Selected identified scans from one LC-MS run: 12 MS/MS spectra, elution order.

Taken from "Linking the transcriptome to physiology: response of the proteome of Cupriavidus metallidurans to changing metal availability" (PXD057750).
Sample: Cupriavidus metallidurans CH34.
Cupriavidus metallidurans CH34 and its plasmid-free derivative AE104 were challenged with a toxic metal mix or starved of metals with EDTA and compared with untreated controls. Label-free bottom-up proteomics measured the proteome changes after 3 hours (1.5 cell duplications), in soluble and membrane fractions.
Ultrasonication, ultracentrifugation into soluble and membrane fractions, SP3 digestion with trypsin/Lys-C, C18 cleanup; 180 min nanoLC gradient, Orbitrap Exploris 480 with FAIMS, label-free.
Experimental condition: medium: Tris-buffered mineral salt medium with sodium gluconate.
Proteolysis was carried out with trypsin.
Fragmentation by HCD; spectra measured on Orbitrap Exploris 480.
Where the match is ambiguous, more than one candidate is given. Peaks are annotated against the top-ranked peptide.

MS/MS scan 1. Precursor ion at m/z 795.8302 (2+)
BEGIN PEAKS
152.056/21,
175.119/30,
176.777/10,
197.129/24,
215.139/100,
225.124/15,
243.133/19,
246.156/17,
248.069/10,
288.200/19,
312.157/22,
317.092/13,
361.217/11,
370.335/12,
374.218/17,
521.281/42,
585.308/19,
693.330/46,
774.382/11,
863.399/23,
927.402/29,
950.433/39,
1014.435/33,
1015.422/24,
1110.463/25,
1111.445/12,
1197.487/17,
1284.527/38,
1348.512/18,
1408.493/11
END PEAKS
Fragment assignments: 175.119 is y1, 246.156 is y2, 374.218 is y3, 521.281 is y4, 693.330 is y6, 927.402 is y8, 1014.435 is y9, 1348.512 is y12, 243.133 is b2, 863.399 is y8-CH4SO, 950.433 is y9-CH4SO, 1110.463 is y10-CH4SO, 1197.487 is y11-CH4SO, 1284.527 is y12-CH4SO, 225.124 is b2-H2O, 312.157 is b3-H2O, 215.139 is a2, 248.069 is int. SC(cam)
Peptide: EISSC(cam)SSM(ox)GDFQAR, 0.99
Mods: carbamidomethylation on C5 and oxidation on M8
Molecular formula: C62H99N19O26S2
Source protein: Serine--tRNA ligase (serS, Q1LQJ5)
Protein's organism: Cupriavidus metallidurans
Order taken from the database: E1-I2, S3-C5, S7-M8, G9-D10

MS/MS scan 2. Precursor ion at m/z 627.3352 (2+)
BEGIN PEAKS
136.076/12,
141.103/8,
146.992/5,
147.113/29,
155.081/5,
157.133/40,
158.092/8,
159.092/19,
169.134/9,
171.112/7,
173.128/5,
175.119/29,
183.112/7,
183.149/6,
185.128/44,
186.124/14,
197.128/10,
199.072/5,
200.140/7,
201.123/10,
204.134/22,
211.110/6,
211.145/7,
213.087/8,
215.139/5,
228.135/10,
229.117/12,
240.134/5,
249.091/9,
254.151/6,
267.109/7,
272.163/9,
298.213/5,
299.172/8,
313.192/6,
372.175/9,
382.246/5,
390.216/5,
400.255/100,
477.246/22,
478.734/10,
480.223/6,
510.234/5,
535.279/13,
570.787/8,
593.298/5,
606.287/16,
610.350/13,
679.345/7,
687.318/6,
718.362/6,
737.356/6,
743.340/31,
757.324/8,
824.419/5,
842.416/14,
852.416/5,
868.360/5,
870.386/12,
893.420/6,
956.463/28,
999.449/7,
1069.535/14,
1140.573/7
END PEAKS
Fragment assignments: 147.113 is y1, 390.216 is y3, 477.246 is y4, 606.287 is y5, 743.340 is y6, 372.175 is y6 2+, 842.416 is y7, 956.463 is y8, 478.734 is y8 2+, 1069.535 is y9, 535.279 is y9 2+, 1140.573 is y10, 570.787 is y10 2+, 185.128 is b2, 298.213 is b3, 824.419 is y7-H2O, 157.133 is a2, 200.140 is int. LN-CO, 228.135 is int. LN, 267.109 is int. HE, 299.172 is int. ALN, 480.223 is int. NVHE, 159.092 is imm(W)
Peptide: LALNVHESGWK, 0.95
Mods: none
Molecular formula: C57H88N16O16
Source protein: Phosphoribosyltransferase (PRTase) (Rmet_2095, Q1LLK2)
Protein's organism: Cupriavidus metallidurans
Order taken from the database: G9-W10

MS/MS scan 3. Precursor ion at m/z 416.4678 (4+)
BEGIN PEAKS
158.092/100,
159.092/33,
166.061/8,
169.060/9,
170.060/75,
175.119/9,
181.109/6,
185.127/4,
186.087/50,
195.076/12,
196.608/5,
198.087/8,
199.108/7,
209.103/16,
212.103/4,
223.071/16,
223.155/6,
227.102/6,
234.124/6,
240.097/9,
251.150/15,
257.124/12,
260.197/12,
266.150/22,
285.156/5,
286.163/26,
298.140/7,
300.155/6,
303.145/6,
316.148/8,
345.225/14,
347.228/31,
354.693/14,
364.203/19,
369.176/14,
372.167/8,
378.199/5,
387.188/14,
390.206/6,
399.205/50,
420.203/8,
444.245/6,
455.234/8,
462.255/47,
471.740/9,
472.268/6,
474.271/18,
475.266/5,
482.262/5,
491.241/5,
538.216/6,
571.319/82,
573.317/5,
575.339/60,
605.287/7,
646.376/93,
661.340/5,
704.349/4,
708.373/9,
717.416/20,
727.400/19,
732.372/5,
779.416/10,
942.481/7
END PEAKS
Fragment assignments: 175.119 is y1, 345.225 is y3, 474.271 is y4, 571.319 is y5, 286.163 is y5 2+, 708.373 is y6, 354.693 is y6 2+, 779.416 is y7, 390.206 is y7 2+, 942.481 is y8, 471.740 is y8 2+, 455.234 is y12 3+, 158.092 is y1-NH3, 605.287 is b5-NH3, 303.145 is b5-NH3 2+, 704.349 is b6-NH3, 285.156 is int. ANV, 300.155 is int. ELG, 372.167 is int. YAH, 159.092 is imm(W)
Peptide: WLHANVYAHPELGR, 0.99
Mods: none
Molecular formula: C77H111N23O19
Source protein: Thioredoxin domain-containing protein (Rmet_1005, Q1LPN5)
Protein's organism: Cupriavidus metallidurans
Order taken from the database: W1-L2, H3-V6, L12-G13

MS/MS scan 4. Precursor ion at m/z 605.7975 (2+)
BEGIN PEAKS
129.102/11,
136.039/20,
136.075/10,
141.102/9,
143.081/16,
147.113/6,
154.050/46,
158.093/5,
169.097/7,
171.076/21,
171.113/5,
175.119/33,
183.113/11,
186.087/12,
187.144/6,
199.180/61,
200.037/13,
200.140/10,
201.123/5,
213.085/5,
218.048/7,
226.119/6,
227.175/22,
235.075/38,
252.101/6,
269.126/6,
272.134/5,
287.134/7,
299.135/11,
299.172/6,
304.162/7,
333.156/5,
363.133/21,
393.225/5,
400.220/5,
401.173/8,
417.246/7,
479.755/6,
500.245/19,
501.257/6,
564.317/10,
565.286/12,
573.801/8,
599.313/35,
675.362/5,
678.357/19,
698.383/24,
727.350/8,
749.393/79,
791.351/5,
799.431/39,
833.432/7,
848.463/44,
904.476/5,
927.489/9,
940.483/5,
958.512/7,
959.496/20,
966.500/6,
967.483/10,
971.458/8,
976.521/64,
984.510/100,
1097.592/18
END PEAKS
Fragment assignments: 175.119 is y1, 304.162 is y2, 417.246 is y3, 564.317 is y4, 678.357 is y5, 749.393 is y6, 848.463 is y7, 976.521 is y8, 235.075 is b2, 363.133 is b3, 158.093 is y1-NH3, 287.134 is y2-NH3, 400.220 is y3-NH3, 958.512 is y8-H2O, 959.496 is y8-NH3, 479.755 is y8-H2O 2+, 171.076 is b2-CH4SO, 299.135 is b3-CH4SO, 573.801 is prec-CH4SO 2+, 299.172 is int. QVA, 333.156 is int. ANF
Peptide: SM(ox)QVANFLER, 0.99
Mods: oxidation on M2
Molecular formula: C51H83N15O17S
Source protein: Rhodanese-related sulfurtransferase (pspE2, Q1LJU3)
Protein's organism: Cupriavidus metallidurans
Order taken from the database: S1-M2

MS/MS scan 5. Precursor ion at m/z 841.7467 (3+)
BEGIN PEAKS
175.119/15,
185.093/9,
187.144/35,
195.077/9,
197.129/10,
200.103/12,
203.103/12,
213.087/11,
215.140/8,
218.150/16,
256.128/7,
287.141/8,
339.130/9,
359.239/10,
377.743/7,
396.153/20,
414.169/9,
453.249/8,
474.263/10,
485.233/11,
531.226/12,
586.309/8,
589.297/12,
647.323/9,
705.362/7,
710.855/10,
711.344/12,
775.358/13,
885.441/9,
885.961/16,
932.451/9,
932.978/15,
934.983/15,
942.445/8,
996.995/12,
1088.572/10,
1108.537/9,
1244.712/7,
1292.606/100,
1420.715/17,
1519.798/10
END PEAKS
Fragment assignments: 175.119 is y1, 359.239 is y3, 474.263 is y4, 589.297 is y5, 775.358 is y7, 1108.537 is y10, 1292.606 is y12, 1420.715 is y13, 710.855 is y13 2+, 1519.798 is y14, 996.995 is y19 2+, 213.087 is b2-H2O, 414.169 is b5-H2O, 203.103 is a2, 185.093 is int. PS
Peptide: ETGSGVEASVSVKPSYGLADDDIAR, 0.90
Mods: none
Molecular formula: C106H171N29O42
Source protein: Chaperone protein HscA homolog (hscA, Q1LPL1)
Protein's organism: Cupriavidus metallidurans
Order taken from the database: E1-V6, E7-S11, P14-S15, Y16-L18, A19-D20, I23-A24

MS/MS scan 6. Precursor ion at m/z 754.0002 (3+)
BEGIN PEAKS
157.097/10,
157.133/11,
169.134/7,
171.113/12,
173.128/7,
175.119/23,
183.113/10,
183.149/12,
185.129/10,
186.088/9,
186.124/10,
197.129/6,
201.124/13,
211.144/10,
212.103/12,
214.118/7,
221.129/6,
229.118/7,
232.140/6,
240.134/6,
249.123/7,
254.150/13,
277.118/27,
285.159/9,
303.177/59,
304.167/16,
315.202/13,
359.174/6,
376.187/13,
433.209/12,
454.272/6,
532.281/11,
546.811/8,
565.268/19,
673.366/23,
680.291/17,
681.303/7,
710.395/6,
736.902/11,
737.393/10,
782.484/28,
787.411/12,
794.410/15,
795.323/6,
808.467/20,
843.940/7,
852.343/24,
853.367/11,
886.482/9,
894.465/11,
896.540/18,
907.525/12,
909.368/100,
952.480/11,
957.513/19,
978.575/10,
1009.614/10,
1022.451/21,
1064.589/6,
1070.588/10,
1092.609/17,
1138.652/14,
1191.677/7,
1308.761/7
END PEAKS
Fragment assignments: 175.119 is y1, 303.177 is y2, 565.268 is y4, 680.291 is y5, 795.323 is y6, 852.343 is y7, 909.368 is y8, 1022.451 is y9, 157.097 is b2, 304.167 is b3, 433.209 is b4, 532.281 is b5, 376.187 is int. VFE
Peptide: GVFEVMSTGGDSALGGDDFDQR, 0.99
Mods: none
Molecular formula: C94H142N26O37S
Source protein: Chaperone protein HscA homolog (hscA, Q1LPL1)
Protein's organism: Cupriavidus metallidurans
Order taken from the database: G1-V2, M6-A13, F19-D20
Looks chimeric with: VTAVELNPAVIVAGR, charge 2, m/z 754.94; its peaks: 201.124 is b2, 232.140 is y2, 782.484 is y8, 1009.614 is y10, 1138.652 is y11, 1308.761 is y13

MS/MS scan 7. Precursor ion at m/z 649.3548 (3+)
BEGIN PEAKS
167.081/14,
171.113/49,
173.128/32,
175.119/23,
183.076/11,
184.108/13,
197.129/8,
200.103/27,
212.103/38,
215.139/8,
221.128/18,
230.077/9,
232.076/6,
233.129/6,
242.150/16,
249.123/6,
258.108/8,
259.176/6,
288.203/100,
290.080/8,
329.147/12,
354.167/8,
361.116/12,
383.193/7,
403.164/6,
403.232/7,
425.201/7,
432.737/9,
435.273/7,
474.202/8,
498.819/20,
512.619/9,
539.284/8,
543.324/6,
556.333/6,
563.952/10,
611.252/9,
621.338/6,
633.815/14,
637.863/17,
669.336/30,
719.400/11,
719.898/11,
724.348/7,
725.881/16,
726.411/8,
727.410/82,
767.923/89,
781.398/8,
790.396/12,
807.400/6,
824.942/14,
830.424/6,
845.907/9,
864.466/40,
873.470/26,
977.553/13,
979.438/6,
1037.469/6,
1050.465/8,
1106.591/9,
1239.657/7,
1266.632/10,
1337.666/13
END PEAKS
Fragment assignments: 175.119 is y1, 543.324 is y5, 498.819 is y9 2+, 556.333 is y10 2+, 637.863 is y11 2+, 719.400 is y12 2+, 767.923 is y13 2+, 824.942 is y14 2+, 873.470 is y15 2+, 864.466 is y15-H2O 2+, 173.128 is a2, 719.898 is y12 2+ iso1
Peptide: SLPNPYYDLALRPLTGR, 0.99
Mods: none
Molecular formula: C89H140N24O25
Source protein: Nucleotide-binding protein Rmet_0297 (Rmet_0297, Q1LRP3)
Protein's organism: Cupriavidus metallidurans
Order taken from the database: S1-L2, L9-R12, P13-G16

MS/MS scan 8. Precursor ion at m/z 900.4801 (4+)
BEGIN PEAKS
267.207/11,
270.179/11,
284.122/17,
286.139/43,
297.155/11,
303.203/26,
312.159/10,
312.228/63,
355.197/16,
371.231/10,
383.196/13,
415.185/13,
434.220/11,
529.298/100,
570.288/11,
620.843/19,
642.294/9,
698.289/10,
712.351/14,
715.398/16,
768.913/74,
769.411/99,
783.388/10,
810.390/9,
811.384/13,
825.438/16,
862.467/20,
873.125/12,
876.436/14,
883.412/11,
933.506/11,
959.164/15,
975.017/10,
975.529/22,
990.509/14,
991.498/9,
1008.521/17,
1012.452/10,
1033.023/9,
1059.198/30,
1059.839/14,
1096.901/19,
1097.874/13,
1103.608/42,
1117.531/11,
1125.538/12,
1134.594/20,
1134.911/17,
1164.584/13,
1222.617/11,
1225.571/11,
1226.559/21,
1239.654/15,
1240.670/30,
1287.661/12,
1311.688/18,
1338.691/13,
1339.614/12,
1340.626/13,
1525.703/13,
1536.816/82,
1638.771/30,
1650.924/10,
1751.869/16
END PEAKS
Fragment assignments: 303.203 is y3, 529.298 is y5, 715.398 is y7, 862.467 is y8, 933.506 is y9, 1103.608 is y11, 1240.670 is y12, 620.843 is y12 2+, 1536.816 is y15, 768.913 is y15 2+, 312.228 is b3, 1239.654 is b24-H2O 2+, 284.122 is int. PEG, 286.139 is int. DGL, 297.155 is int. PQA, 383.196 is int. VPEG, 415.185 is int. DGLE, 769.411 is y15 2+ iso1
Peptide: VVILGQDPYHGTGVVDGLEIPQAHGLAFSVPEGVK, 0.90
Mods: none
Molecular formula: C164H256N42O49
Source protein: Uracil-DNA glycosylase (ung, Q1LIH1)
Protein's organism: Cupriavidus metallidurans
Order taken from the database: V1-I3, L4-I20, P21-A23, G25-L26, S29-V30, P31-E32, G33-K35

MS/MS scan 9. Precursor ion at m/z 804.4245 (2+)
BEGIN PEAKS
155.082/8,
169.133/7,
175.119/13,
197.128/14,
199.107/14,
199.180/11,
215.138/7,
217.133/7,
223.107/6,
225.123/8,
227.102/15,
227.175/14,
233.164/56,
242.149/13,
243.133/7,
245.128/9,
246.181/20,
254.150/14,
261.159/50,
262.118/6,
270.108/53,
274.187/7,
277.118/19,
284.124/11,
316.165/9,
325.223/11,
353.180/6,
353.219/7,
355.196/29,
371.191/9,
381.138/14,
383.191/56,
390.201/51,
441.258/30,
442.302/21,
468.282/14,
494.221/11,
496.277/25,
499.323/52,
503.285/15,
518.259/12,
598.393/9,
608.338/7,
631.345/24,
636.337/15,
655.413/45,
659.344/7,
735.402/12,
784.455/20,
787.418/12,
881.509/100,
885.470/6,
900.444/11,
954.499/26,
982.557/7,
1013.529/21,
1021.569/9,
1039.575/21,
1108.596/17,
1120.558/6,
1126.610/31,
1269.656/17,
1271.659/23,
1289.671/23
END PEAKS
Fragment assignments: 175.119 is y1, 274.187 is y2, 1120.558 is y10, 262.118 is b3
Peptide: FGGLLAVDGIEFDVR, 0.90
Mods: none
Molecular formula: C74H114N18O22
Source protein: Leucine/isoleucine/valine transporter subunit ATP-binding component of ABC superfamily (livG1, Q1LKH2)
Protein's organism: Cupriavidus metallidurans
Order taken from the database: F1-G3, A6-D13

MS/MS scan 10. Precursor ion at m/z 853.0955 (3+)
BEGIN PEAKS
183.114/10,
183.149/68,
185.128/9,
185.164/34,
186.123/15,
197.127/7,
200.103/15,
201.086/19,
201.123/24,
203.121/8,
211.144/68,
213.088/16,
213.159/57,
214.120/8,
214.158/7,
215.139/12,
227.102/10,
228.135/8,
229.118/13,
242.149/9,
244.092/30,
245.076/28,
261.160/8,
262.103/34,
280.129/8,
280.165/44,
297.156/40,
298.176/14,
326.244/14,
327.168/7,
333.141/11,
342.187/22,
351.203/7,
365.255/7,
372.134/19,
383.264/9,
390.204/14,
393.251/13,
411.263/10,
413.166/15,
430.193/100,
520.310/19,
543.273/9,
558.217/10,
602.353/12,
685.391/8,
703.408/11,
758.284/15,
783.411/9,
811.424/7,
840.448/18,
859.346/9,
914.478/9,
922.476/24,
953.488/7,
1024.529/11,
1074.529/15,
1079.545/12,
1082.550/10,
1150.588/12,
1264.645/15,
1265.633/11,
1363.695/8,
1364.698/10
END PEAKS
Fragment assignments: 262.103 is y2, 333.141 is y3, 430.193 is y4, 543.273 is y5, 840.448 is y8, 213.159 is b2, 326.244 is b3, 602.353 is b5, 703.408 is b6, 1074.529 is b9, 244.092 is y2-H2O, 245.076 is y2-NH3, 413.166 is y4-NH3, 685.391 is b6-H2O, 185.164 is a2, 280.165 is int. PLS-H2O, 297.156 is int. PAQ, 298.176 is int. PLS, 372.134 is int. PNC(cam), 390.204 is int. LFE, 411.263 is int. PLSL, 558.217 is int. PNC(cam)W
Peptide: LVLFETPNC(cam)WAEVSAPLSLPAQD, 0.90
Mods: carbamidomethylation on C9
Molecular formula: C116H177N27O36S
Source protein: 6-carboxy-5,6,7,8-tetrahydropterin synthase (ptpS, Q1LN21)
Protein's organism: Cupriavidus metallidurans
Order taken from the database: L1-V2, F4-E5, P7-C9, W10-A15, P16-S18, Q22-D23
Looks chimeric with: EAAGPLTLEAALSLAAGSNFNLSAAAK, charge 3, m/z 853.45; its peaks: 201.086 is b2, 953.488 is b10, 1024.529 is b11, 1079.545 is y11, 1150.588 is y12

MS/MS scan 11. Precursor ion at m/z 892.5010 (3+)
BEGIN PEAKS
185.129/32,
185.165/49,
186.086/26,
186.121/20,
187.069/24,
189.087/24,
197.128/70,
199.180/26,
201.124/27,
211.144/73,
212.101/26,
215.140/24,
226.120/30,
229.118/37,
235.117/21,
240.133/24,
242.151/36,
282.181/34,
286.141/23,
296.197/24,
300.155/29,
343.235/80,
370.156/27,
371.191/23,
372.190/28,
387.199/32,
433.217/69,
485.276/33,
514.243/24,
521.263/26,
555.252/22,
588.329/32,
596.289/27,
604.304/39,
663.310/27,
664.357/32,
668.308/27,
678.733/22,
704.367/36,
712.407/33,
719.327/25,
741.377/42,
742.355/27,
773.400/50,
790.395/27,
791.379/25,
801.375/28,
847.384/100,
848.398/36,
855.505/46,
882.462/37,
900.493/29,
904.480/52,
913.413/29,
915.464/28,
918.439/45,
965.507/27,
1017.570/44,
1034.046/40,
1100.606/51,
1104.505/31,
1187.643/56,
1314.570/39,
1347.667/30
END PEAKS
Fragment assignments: 343.235 is y3, 1100.606 is y10, 704.367 is b6, 904.480 is b8, 1017.570 is b9, 588.329 is b11 2+, 773.400 is b7-H2O, 387.199 is b7-H2O 2+, 900.493 is b17-H2O 2+
Peptide: RDFTAISLLGTSTIVLEVSESLPVK, 0.90
Mods: none
Molecular formula: C120H203N29O39
Source protein: Extra-cytoplasmic Solute Receptor (bug, Q1LQA1)
Protein's organism: Cupriavidus metallidurans
Order taken from the database: R1-I6, S7-L8, G10-T11, S12-V15, L16-L22, P23-K25

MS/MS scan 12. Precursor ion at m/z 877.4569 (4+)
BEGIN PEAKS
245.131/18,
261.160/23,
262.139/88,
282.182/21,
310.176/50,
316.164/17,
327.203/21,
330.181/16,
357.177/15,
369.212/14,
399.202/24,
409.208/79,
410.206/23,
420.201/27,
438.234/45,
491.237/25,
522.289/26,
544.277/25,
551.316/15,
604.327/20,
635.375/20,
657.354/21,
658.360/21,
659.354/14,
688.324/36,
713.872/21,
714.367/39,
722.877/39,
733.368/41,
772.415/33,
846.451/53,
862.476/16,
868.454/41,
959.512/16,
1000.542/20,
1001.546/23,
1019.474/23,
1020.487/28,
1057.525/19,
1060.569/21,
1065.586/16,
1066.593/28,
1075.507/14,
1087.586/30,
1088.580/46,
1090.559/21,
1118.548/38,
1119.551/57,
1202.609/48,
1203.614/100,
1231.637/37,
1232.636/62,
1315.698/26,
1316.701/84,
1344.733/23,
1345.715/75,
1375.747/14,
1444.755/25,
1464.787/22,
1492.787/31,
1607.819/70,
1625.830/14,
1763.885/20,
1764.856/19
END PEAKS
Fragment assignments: 420.201 is y4, 491.237 is y5, 604.327 is y6, 733.368 is y7, 846.451 is y8, 1060.569 is y10, 1375.747 is y13, 261.160 is b2, 1090.559 is b10, 1763.885 is b16, 522.289 is y10-NH3 2+, 330.181 is b3-H2O, 688.324 is b7-H2O, 1057.525 is b20-H2O 2+
Peptide: IFSVSGDVERPGNYEIPLGTPFATLLELAGGMR, 0.90
Mods: none
Molecular formula: C158H248N40O48S
Source protein: NADH-quinone oxidoreductase subunit F (nuoF, Q1LPV8)
Protein's organism: Cupriavidus metallidurans
Order taken from the database: I1-F2, S3-R10, P11-I16, P17-T20, P21-A23, T24-L25, G30-R33